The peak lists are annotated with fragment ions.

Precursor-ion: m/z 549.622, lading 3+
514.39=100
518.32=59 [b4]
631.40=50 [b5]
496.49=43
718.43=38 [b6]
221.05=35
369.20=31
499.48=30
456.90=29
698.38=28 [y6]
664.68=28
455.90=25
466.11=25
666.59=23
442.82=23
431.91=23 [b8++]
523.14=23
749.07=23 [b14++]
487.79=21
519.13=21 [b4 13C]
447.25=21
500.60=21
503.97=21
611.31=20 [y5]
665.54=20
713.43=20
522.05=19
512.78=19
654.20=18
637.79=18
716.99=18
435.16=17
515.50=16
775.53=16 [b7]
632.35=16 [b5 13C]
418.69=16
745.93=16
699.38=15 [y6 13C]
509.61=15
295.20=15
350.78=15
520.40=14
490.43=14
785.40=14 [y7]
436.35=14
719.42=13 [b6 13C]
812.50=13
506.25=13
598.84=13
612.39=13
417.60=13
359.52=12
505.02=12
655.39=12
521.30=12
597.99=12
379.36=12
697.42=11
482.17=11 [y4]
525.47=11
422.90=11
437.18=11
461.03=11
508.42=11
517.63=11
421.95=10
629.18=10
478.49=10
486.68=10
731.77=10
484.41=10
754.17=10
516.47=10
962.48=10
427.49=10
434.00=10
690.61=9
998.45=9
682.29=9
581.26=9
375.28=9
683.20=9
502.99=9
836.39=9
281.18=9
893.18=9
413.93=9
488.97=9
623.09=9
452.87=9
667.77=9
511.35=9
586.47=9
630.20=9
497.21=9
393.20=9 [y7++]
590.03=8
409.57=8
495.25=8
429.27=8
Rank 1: R(+6.02)ILELSGSSSEDSEK(+4.03) (firm, 99%)
PTMs: a heavy SILAC label on R1 and a SILAC label on K15
Molecular formula: C60[13C]6H109[2H]4N19O29
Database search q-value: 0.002
Measured neutral mass: 1645.844 Da

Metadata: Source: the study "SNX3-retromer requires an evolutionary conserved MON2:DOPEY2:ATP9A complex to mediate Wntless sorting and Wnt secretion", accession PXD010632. Sample species: Homo sapiens. Experimental condition: strain: RPE-1; material: cell lysate; extract: GFP nanotrap immunoprecipitation; silac channels: GFP (light), GFP-SNX3 (medium), GFP-SNX12 (heavy). The enzyme used for digestion was trypsin. Mass spectrometer LTQ Orbitrap Velos, fragmentation CID. Low-resolution MS/MS; allow 0.5 m/z on fragment masses.